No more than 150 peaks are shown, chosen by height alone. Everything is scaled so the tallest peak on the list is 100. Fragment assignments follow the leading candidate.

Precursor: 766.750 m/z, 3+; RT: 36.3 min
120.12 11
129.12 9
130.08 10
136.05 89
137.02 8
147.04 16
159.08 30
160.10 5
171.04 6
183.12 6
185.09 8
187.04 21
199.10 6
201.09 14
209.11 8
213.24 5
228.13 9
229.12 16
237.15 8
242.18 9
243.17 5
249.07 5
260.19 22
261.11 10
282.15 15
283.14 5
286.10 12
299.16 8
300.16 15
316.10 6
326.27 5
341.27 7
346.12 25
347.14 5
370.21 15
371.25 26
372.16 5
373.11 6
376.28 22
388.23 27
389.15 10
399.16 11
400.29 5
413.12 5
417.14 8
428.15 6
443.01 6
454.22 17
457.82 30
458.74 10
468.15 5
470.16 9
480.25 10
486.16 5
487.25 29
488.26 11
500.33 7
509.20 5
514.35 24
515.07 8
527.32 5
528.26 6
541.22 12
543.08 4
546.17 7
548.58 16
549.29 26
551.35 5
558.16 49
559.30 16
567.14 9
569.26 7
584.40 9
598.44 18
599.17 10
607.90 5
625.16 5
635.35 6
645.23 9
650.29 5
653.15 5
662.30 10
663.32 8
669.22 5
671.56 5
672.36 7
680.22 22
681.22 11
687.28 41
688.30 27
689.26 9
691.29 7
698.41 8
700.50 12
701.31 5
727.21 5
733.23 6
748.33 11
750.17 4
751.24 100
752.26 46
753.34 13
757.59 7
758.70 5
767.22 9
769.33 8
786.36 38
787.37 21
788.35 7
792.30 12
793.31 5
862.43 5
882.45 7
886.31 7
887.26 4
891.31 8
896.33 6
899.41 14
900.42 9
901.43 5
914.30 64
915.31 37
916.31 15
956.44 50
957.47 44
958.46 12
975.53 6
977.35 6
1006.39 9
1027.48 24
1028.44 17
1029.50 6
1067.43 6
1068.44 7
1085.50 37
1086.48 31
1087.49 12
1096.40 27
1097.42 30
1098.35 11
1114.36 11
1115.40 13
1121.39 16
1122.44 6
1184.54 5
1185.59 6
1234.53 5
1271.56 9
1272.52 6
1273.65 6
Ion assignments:
147.04,y_1
260.19,y_2
388.23,y_3
487.25,y_4
558.16,y_5
687.28,y_6
786.36,y_7
899.41,y_8
956.44,y_9
1085.50,y_10
1184.54,y_11
1271.56,y_12
237.15,b_2
480.25,b_5
567.14,b_6
680.22,b_7
751.24,b_8
376.28,b_8^2
914.30,b_9
457.82,b_9^2
1027.48,b_10
514.35,b_10^2
1114.36,b_11
700.50,b_14^2
470.16,y_4-17
541.22,y_5-17
769.33,y_7-17
882.45,y_8-17
733.23,b_8-18
896.33,b_9-18
1096.40,b_11-18
209.11,a_2
136.05,immonium Y
389.15,y_3+i
488.26,y_4+i
559.30,y_5+i
681.22,b_7+i
752.26,b_8+i
787.37,y_7+i
900.42,y_8+i
915.31,b_9+i
1028.44,b_10+i
1086.48,y_10+i
1272.52,y_12+i
Peptide candidates: {"HVGADSLAYLSVEGLVEAVQLK": "99%"}
Elemental formula: C103H168N26O33
Bond coverage: 18 of 21
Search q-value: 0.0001
Precursor neutral mass: 2297.228 Da
Residues whose order the peaks leave open: H1-V2, G3-D5

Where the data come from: The study covers Drosophila melanogaster and Homo sapiens. Conditions of this sample: strain: S2. Enzyme used for proteolysis: trypsin. The data come from Orbitrap Fusion. Low-resolution MS/MS; allow 0.5 m/z on fragment masses.